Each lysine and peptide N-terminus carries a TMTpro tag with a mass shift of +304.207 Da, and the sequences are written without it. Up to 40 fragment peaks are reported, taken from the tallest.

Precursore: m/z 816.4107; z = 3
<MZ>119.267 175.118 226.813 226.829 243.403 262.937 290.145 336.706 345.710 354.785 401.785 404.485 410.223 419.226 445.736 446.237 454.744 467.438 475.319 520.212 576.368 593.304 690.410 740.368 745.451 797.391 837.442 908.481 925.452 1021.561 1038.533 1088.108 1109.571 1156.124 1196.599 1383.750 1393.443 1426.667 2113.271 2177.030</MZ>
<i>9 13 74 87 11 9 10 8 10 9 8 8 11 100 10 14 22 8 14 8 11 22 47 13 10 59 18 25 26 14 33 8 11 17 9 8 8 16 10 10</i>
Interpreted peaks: 175.118 -> y1, 290.145 -> y2, 446.237 -> y4, 475.319 -> b2, 576.368 -> b3, 593.304 -> y5, 690.410 -> b4, 740.368 -> y6, 797.391 -> y7, 837.442 -> b5, 908.481 -> b6, 925.452 -> y8, 1021.561 -> b7, 1038.533 -> y9, 1109.571 -> y10, 1196.599 -> y11, 1426.667 -> y13
Candidate peptides:
1. GLTNM[+15.9949]ALDDSALQGFFGVDR 0.99
Modified residues: oxidation on M5
Molecular formula: C100[13C]7H168N26[15N]2O35S
Calculated mass: 2446.2123 Da
Matched intensity: 43%
Bond coverage: 16 of 19
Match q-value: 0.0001
Order not fixed by the main ion series: G1-L2, G17-V18

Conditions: Protease used: trypsin. These spectra were measured on Orbitrap Fusion Lumos.